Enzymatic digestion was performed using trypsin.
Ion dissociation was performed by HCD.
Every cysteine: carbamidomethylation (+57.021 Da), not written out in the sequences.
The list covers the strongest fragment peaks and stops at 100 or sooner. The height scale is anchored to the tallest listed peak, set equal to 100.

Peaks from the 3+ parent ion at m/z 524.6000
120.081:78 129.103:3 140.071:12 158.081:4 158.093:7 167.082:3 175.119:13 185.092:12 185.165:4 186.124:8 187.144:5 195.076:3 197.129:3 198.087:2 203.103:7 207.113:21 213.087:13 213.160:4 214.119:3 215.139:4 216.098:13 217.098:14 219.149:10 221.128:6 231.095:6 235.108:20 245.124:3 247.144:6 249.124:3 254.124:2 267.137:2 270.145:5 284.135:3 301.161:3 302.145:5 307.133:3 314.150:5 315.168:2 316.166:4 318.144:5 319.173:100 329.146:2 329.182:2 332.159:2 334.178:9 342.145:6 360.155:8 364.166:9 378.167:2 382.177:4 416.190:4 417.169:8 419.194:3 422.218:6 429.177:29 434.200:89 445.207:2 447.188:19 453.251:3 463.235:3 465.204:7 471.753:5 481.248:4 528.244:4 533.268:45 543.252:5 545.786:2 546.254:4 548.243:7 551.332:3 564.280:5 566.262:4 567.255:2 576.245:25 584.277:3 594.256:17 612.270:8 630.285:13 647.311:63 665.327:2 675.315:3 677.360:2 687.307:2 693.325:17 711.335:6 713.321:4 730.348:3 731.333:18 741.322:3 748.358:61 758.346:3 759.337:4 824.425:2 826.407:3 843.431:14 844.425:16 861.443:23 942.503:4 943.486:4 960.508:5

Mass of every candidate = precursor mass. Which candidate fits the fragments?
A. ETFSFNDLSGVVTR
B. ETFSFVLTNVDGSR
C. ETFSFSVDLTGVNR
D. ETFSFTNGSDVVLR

ETFSFVLTNVDGSR, choice B.

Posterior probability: 90%
Fragment ions:
mz,ion
175.12,y1
319.17,y3
434.20,y4
533.27,y5
267.14,y5^2+
647.31,y6
748.36,y7
861.44,y8
960.51,y9
231.10,b2
378.17,b3
612.27,b5
711.34,b6
824.43,b7
158.09,y1-NH3
245.12,y2-NH3
301.16,y3-H2O
302.15,y3-NH3
416.19,y4-H2O
417.17,y4-NH3
630.29,y6-NH3
730.35,y7-H2O
731.33,y7-NH3
843.43,y8-H2O
844.43,y8-NH3
422.22,y8-H2O^2+
942.50,y9-H2O
943.49,y9-NH3
471.75,y9-H2O^2+
545.79,y10-NH3^2+
213.09,b2-H2O
360.16,b3-H2O
447.19,b4-H2O
594.26,b5-H2O
693.33,b6-H2O
203.10,a2
185.17,internal-VL-CO
186.12,internal-NV-CO
187.14,internal-LT-CO
197.13,internal-LT-H2O
198.09,internal-TN-H2O
207.11,internal-FS-CO
213.16,internal-VL
214.12,internal-NV
215.14,internal-LT
216.10,internal-TN
217.10,internal-FS-H2O
219.15,internal-FV-CO
221.13,internal-TF-CO
235.11,internal-FS
247.14,internal-FV
249.12,internal-TF
315.17,internal-TNV
316.17,internal-SFV-H2O
329.15,internal-NVD
329.18,internal-LTN
334.18,internal-SFV
364.17,internal-FSF-H2O
382.18,internal-FSF
481.25,internal-FSFV
120.08,Imm-F